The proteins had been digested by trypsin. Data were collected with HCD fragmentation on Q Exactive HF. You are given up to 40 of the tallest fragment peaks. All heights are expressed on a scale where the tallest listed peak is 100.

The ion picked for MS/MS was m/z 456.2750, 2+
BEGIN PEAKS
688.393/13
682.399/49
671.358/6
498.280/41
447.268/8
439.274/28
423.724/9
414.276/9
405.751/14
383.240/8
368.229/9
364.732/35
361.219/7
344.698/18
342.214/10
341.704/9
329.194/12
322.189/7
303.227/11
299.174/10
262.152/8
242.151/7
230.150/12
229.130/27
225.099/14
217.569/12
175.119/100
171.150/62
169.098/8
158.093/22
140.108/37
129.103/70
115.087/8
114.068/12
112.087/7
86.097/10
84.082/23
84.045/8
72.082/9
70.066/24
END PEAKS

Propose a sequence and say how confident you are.
1) TKK(+56.03)HVSR	0.90

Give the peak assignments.
- y1, 175.12
- y5, 682.40
- y4, 498.28
- immonium K-NH3, 84.08
- y1-NH3, 158.09
- y6++, 405.75
- b2, 230.15
- immonium V, 72.08
- y5++, 341.70
- b3, 414.28
- y2, 262.15
- parent-H2O++, 447.27
- y3, 361.22
- immonium R-NH3, 112.09